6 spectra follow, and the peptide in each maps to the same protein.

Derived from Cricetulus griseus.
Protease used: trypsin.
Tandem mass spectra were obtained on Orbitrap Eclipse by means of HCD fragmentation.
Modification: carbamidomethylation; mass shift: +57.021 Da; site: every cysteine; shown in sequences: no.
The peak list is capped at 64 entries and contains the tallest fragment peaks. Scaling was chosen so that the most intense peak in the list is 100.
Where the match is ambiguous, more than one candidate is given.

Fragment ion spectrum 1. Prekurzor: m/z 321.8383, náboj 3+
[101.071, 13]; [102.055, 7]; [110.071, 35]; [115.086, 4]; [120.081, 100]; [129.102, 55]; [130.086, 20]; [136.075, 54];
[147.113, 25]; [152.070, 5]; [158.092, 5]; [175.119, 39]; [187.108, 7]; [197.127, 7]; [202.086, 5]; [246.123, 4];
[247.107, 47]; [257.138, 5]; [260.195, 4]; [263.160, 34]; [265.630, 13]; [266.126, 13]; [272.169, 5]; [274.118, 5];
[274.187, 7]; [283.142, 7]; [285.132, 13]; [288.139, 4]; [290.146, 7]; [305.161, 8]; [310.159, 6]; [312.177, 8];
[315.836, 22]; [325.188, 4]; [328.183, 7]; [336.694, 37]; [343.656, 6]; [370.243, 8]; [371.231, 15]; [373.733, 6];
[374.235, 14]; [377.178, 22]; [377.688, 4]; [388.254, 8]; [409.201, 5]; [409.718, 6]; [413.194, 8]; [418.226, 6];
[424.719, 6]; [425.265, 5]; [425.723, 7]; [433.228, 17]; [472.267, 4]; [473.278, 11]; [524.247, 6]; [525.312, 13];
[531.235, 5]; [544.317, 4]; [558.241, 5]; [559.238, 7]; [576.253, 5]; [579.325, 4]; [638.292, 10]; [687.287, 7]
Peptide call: QYFHQLK (firm)
Fragment matches:
a1: 101.07
imm. H: 110.07
imm. F: 120.08
y1-H2O: 129.10
y1-NH3: 130.09
imm. Y: 136.08
y1: 147.11
int. FH-CO: 257.14
y2: 260.20
y4^2: 263.16
b2-H2O: 274.12
int. FH: 285.13
precursor-H2O^3: 315.84
y5-NH3^2: 328.18
y5^2: 336.69
b5-H2O^2: 343.66
y3-H2O: 370.24
y3-NH3: 371.23
y3: 388.25
b6^2: 409.20
int. FHQ: 413.19
y6^2: 418.23
y4: 525.31
b4-H2O: 558.24
b4: 576.25
b5-NH3: 687.29

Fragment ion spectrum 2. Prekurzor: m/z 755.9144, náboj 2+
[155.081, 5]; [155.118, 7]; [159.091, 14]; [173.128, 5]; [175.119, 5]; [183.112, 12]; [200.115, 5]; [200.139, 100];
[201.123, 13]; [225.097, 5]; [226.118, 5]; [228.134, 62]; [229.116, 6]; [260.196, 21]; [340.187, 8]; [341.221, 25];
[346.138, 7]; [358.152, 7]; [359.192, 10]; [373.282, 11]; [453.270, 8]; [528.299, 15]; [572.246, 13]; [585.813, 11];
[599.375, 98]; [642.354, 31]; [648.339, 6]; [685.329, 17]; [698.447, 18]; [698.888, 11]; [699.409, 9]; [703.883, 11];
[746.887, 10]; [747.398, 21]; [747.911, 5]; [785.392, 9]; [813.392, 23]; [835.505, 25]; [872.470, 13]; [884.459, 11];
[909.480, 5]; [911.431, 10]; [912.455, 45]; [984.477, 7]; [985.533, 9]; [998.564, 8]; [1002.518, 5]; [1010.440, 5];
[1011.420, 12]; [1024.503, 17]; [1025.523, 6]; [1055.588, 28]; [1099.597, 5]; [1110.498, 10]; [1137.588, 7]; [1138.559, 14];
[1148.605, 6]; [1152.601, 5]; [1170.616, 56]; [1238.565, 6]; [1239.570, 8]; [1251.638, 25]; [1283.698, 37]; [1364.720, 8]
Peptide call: NLLDGYHVPELIK (firm)
Fragment matches:
a2: 200.14
int. LD-CO: 201.12
b2: 228.13
int. LD: 229.12
y2: 260.20
int. PEL: 340.19
b3: 341.22
int. GYH: 358.15
y3: 373.28
int. PELI: 453.27
y9^2: 528.30
y10^2: 585.81
y5: 599.38
y11^2: 642.35
y6: 698.45
y12^2: 698.89
precursor-NH3^2: 747.40
a7: 785.39
b7: 813.39
y7: 835.51
a8: 884.46
b8: 912.46
y8: 998.56
y9: 1055.59
b10: 1138.56
y10-H2O: 1152.60
y10: 1170.62
b11: 1251.64
y11: 1283.70
b12: 1364.72

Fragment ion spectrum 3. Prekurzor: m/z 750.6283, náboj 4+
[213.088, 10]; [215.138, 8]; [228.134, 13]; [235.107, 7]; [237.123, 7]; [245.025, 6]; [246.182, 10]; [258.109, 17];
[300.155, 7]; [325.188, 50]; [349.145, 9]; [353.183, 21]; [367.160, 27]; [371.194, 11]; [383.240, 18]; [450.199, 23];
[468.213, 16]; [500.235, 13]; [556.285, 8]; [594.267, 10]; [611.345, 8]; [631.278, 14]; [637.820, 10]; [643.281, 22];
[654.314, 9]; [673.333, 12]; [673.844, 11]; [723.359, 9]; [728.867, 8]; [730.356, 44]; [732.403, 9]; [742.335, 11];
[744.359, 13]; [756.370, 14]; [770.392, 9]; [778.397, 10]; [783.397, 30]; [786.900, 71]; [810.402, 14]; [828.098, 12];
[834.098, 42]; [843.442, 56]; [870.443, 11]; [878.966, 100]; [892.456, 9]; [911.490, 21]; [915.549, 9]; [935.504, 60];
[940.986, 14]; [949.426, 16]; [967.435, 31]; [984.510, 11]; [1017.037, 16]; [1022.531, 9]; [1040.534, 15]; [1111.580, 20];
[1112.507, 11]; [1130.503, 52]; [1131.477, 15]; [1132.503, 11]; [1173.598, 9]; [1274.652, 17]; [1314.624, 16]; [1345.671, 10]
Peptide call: EAGIEPGPDTYLALLNAYAEKGDIDHVK (firm)
Fragment matches:
int. PD: 213.09
int. LN: 228.13
int. AY: 235.11
y2: 246.18
b3: 258.11
int. GIE: 300.16
b4-H2O: 353.18
int. PGPD: 367.16
b4: 371.19
y3: 383.24
b5: 500.24
y10^2: 556.29
y5: 611.35
y11^2: 637.82
b7: 654.31
y12^2: 673.33
y13^2: 730.36
y14-NH3^2: 778.40
y7: 783.40
y14^2: 786.90
y23^3: 834.10
y15^2: 843.44
y16-NH3^2: 870.44
y16^2: 878.97
y8: 911.49
y17^2: 935.50
b10-H2O: 949.43
b10: 967.44
y18^2: 1017.04
y9-H2O: 1022.53
y9: 1040.53
y10: 1111.58
b11-H2O: 1112.51
b11: 1130.50
y21^2: 1173.60
y11: 1274.65
b13: 1314.62
y12: 1345.67

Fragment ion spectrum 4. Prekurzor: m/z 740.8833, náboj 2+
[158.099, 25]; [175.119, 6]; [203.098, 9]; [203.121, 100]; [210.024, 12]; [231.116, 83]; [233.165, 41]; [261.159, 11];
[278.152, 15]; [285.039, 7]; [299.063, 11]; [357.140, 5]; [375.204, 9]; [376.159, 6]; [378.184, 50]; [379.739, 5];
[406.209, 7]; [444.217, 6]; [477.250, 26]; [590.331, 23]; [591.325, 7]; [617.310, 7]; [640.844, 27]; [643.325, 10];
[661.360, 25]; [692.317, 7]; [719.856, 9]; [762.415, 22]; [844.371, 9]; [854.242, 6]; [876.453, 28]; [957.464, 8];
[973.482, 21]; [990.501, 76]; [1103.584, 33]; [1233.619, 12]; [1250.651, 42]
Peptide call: MVFINNTALAQMK (firm)
Fragment matches:
a2: 203.12
b2: 231.12
int. FI-CO: 233.17
int. FI: 261.16
y2: 278.15
int. FIN: 375.20
b3: 378.18
y3: 406.21
y4: 477.25
y5: 590.33
y11-NH3^2: 617.31
y7: 762.42
y8: 876.45
y9-NH3: 973.48
y9: 990.50
y10: 1103.58
y11-NH3: 1233.62
y11: 1250.65

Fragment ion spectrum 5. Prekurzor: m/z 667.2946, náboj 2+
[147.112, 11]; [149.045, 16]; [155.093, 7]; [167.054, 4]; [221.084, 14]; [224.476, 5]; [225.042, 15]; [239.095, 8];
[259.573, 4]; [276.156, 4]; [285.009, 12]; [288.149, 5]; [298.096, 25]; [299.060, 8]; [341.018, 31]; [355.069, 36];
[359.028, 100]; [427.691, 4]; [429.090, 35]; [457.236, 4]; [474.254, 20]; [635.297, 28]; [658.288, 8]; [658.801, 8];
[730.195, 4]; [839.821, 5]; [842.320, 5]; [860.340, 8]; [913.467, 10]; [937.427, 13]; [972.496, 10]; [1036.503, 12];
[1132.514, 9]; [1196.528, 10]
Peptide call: HCVTM(+15.99)NTPTEK (firm)
Fragment matches:
y1: 147.11
y2: 276.16
b2: 298.10
y4: 474.25
precursor-CH4SO^2: 635.30
precursor-H2O^2: 658.29
b7-H2O: 842.32
b7: 860.34
y8: 937.43
y9-CH4SO: 972.50
y9: 1036.50
y10: 1196.53

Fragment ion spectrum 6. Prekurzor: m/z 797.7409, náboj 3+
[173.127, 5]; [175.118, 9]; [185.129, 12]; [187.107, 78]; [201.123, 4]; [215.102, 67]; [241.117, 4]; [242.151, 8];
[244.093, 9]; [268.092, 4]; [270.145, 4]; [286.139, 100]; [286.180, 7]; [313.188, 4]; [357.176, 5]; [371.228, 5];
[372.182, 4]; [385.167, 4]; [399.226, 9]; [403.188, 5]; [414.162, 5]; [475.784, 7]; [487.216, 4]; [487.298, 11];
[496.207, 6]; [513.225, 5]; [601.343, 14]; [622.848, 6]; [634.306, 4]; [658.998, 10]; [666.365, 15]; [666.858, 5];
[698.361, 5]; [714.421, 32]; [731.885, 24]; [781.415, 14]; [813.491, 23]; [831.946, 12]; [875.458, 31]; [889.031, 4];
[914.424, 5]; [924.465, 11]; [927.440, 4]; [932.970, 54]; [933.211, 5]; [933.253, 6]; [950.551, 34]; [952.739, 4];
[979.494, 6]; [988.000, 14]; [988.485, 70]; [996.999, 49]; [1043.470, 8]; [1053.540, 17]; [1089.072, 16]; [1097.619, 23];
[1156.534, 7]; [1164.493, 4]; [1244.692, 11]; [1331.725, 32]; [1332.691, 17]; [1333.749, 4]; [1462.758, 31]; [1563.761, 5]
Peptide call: DVAIQDSTVMSFFHVLNGAALR (firm)
Fragment matches:
int. TV-CO: 173.13
y1: 175.12
int. AI: 185.13
a2: 187.11
int. TV: 201.12
b2: 215.10
int. IQ: 242.15
int. QD: 244.09
b3: 286.14
int. AIQ: 313.19
int. IQD: 357.18
a4: 371.23
b4: 399.23
y9^2: 475.78
y5: 487.30
y6: 601.34
y11^2: 622.85
y12^2: 666.37
y7: 714.42
y13^2: 731.89
y14^2: 781.42
y8: 813.49
y15^2: 831.95
y16^2: 875.46
y17-NH3^2: 924.47
y17^2: 932.97
y9: 950.55
y18-H2O^2: 988.00
y18-NH3^2: 988.49
y18^2: 997.00
b10-NH3: 1043.47
y19^2: 1053.54
y20^2: 1089.07
y10: 1097.62
y11: 1244.69
y12: 1331.73
y13: 1462.76

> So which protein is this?
Leucine-rich PPR motif-containing protein, mitochondrial (Lrpprc, G3GV47).

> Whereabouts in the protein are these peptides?
EAGIEPGPDTYLALLNAYAEKGDIDHVK (259-286), HCVTMNTPTEK (378-388), QYFHQLK (605-611), NLLDGYHVPELIK (627-639), DVAIQDSTVMSFFHVLNGAALR (777-798), MVFINNTALAQMK (1175-1187).

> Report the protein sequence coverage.
94 of 1392 residues covered (7%).